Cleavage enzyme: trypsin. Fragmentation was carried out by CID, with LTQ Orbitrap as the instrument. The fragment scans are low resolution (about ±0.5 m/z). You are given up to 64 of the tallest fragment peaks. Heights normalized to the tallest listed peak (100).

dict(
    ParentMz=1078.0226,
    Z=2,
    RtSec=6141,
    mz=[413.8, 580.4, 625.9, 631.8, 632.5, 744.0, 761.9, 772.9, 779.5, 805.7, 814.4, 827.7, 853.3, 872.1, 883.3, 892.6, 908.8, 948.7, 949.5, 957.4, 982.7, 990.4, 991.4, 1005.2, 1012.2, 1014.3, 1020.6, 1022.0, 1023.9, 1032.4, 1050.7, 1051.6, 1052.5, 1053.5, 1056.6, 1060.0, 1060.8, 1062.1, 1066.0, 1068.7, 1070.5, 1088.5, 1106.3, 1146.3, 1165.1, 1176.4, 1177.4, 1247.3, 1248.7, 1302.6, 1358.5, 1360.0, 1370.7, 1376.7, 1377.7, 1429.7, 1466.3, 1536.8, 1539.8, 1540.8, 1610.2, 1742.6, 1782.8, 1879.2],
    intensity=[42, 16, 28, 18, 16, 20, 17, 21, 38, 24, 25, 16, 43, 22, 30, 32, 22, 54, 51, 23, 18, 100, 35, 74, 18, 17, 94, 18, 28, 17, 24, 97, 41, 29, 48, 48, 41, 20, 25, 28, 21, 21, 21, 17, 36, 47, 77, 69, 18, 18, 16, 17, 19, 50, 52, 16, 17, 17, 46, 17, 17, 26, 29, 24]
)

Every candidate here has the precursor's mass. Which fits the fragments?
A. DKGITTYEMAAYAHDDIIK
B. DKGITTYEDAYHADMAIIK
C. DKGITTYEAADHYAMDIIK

Option C. b and y ion matches: 10 for A, 12 for B and 17 for C.

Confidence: secure, 99%
Marked peaks: y8 (990.4), y18^2+ (1020.6), b18^2+ (1005.2), y11 (1247.3), y12 isotope (1377.7), y12 (1376.7), y10 (1176.4), y13 (1539.8), y7 (853.3), b7 (779.5), y8 isotope (991.4), b16 (1782.8), prec-H2O^2+ (1068.7), b12 (1302.6), b14 (1536.8), b10-H2O (1032.4), y13 isotope (1540.8), y12-H2O (1358.5)